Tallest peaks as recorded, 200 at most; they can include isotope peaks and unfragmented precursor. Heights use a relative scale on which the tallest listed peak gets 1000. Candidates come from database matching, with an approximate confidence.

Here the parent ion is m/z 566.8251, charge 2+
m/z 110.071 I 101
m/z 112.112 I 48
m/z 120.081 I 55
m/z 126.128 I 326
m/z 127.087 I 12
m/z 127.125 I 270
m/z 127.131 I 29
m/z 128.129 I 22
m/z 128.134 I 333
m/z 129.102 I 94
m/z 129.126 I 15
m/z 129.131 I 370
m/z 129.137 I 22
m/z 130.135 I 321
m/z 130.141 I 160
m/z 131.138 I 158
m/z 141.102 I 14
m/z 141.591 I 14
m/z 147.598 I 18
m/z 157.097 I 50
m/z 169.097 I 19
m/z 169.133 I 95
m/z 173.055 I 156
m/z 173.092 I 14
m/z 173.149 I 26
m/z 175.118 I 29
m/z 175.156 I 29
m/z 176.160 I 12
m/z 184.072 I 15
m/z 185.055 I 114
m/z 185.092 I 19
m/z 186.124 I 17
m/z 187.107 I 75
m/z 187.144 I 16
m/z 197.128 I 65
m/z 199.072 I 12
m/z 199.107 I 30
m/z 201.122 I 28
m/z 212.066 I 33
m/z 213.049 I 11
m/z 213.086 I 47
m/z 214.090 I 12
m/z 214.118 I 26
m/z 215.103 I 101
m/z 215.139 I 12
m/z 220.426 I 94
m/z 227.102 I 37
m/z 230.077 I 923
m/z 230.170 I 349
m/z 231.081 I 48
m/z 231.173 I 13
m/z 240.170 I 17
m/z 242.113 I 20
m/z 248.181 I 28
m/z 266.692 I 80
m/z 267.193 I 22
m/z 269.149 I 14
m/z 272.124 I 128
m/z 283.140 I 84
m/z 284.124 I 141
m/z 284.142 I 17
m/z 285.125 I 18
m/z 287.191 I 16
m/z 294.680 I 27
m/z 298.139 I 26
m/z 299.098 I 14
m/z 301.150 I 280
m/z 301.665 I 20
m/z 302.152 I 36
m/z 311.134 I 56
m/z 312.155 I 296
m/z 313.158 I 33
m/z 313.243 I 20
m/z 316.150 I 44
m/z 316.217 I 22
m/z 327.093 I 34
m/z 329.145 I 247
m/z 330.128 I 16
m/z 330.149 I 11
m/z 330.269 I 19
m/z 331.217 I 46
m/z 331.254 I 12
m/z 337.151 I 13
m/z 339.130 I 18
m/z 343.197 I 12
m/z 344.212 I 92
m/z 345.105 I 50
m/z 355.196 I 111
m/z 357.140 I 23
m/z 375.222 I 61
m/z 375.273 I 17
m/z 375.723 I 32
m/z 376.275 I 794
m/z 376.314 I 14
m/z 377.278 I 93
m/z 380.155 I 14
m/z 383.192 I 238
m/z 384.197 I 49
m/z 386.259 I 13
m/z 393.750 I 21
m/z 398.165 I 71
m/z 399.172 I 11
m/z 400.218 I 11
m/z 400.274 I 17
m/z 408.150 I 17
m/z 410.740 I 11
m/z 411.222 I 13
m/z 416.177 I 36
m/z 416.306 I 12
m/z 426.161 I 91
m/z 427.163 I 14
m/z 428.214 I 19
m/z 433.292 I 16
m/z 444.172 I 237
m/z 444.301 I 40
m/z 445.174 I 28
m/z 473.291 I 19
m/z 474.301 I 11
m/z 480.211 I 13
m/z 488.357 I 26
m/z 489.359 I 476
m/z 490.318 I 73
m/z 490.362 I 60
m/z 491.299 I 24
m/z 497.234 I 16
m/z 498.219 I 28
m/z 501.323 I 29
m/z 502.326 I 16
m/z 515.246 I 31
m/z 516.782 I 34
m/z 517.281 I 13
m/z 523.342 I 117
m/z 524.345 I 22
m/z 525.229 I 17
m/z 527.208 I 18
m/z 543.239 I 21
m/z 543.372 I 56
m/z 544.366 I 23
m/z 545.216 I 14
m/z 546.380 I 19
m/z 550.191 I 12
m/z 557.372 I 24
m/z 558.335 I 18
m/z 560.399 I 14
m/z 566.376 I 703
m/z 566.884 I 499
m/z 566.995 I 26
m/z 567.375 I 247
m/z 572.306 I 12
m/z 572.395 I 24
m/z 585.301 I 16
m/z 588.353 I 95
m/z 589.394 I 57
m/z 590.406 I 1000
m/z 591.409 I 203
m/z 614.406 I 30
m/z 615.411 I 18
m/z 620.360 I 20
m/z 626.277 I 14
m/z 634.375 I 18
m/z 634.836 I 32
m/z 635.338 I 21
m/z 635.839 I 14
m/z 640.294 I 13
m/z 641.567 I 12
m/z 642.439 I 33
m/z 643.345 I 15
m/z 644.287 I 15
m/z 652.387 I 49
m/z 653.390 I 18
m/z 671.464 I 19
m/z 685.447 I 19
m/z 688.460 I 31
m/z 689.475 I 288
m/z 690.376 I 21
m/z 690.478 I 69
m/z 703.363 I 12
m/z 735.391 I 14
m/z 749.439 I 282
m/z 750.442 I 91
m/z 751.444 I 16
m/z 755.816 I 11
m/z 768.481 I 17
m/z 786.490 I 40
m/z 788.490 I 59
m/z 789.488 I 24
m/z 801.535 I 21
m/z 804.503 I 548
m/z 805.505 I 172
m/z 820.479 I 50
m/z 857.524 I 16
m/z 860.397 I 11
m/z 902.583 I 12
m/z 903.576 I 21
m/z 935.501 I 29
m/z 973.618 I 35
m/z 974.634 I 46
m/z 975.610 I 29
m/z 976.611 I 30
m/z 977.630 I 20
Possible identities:
#1 DGGVDVTLK(tmt) - 0.99
Modified residues: a TMT 6/10/11-plex tag on K9
Molecular formula: C46[13C]4H86N11[15N]O17
Precursor error: +1.6 ppm
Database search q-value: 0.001
From protein: Flavodoxin (DQK91_10335, A0A6P1ZH82)
Species: Oceanidesulfovibrio marinus
Order not fixed by the main ion series: D1-G2
Assigned peaks: 126.128 -> reporter | 127.125 -> reporter | 127.131 -> reporter | 128.129 -> reporter | 128.134 -> reporter | 129.102 -> int GV-CO | 129.126 -> reporter | 129.131 -> reporter | 129.137 -> reporter | 130.135 -> reporter | 130.141 -> reporter | 131.138 -> reporter | 157.097 -> int GV | 173.055 -> b2 | 187.107 -> int VD-CO | 187.144 -> int TL-CO | 197.128 -> int TL-H2O | 201.122 -> int VT | 212.066 -> b3-H2O | 214.118 -> int GGV | 215.103 -> int VD | 215.139 -> int TL | 230.077 -> b3 | 230.170 -> whole tag | 231.081 -> b3 iso1 | 231.173 -> whole tag iso1 | 272.124 -> int GVD | 298.139 -> int DVT-H2O | 301.150 -> a4 | 302.152 -> a4 iso1 | 311.134 -> b4-H2O | 316.150 -> int DVT | 329.145 -> b4 | 330.149 -> b4 iso1 | 376.275 -> y1 | 377.278 -> y1 iso1 | 393.750 -> y5-H2O++ | 416.177 -> a5 | 426.161 -> b5-H2O | 427.163 -> b5-H2O iso1 | 444.172 -> b5 | 445.174 -> b5 iso1 | 489.359 -> y2 | 490.362 -> y2 iso1 | 515.246 -> a6 | 525.229 -> b6-H2O | 543.239 -> b6 | 572.395 -> y3-H2O | 590.406 -> y3 | 591.409 -> y3 iso1 | 626.277 -> b7-H2O | 644.287 -> b7 | 671.464 -> y4-H2O | 689.475 -> y4 | 690.478 -> y4 iso1 | 786.490 -> y5-H2O | 804.503 -> y5 | 805.505 -> y5 iso1 | 903.576 -> y6

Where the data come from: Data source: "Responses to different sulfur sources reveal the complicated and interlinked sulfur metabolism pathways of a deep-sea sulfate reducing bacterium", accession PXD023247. Organism of origin: Oceanidesulfovibrio marinus. Recorded for this sample: run type: fraction series; strain: CS1; material: cells. The enzyme used for digestion was trypsin. Instrument: Q Exactive Plus; fragmentation: HCD.